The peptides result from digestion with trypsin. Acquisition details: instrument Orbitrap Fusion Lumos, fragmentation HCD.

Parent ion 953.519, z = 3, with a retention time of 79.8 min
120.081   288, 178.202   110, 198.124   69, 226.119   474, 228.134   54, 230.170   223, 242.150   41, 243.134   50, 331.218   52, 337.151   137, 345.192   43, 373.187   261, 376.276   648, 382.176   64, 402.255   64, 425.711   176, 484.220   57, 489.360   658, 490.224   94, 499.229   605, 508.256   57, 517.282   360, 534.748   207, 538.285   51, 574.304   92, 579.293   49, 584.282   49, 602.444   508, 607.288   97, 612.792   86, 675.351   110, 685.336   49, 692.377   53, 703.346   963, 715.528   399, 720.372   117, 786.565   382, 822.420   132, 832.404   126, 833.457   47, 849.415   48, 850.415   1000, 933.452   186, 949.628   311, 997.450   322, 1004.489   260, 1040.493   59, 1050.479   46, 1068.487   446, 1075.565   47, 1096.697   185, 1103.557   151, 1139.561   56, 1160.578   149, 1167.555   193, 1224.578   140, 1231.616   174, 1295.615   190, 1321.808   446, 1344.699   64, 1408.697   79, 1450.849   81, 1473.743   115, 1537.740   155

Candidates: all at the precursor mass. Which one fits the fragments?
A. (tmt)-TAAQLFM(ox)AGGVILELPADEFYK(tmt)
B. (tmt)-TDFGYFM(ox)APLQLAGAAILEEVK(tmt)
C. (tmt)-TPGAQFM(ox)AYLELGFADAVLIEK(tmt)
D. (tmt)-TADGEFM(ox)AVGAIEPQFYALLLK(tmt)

(tmt)-TADGEFM(ox)AVGAIEPQFYALLLK(tmt), choice D.

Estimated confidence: confident, 99%
Assignments: b6 (850.415), b5 (703.346), y2 (489.360), y1 (376.276), y3 (602.444), int(PQ) (226.119), b8 (1068.487), y9 (1321.808), y4 (715.528), y5 (786.565), b3 (517.282), b7 (997.450), y6 (949.628), imm. F (120.081), int(PQF) (373.187), b8-CH4SO (1004.489), tag ion (230.170), b9 (1167.555), b11 (1295.615), b7-CH4SO (933.452), y7 (1096.697), b11-CH4SO (1231.616), b13 (1537.740), b9-CH4SO (1103.557), b10-CH4SO (1160.578), b10 (1224.578), a6 (822.420), b6-H2O (832.404), int(PQFYAL) (720.372), b13-CH4SO (1473.743), a5 (675.351), int(PQFYA) (607.288), b4 (574.304), y10 (1450.849), b12 (1408.697), int(PQ-CO) (198.124), b12-CH4SO (1344.699), b2 (402.255), int(FYA) (382.176), a8 (1040.493), a9 (1139.561), int(AVG) (228.134), b1 (331.218), int(IE) (243.134), b5-H2O (685.336), b8-H2O (1050.479), int(GAI) (242.150)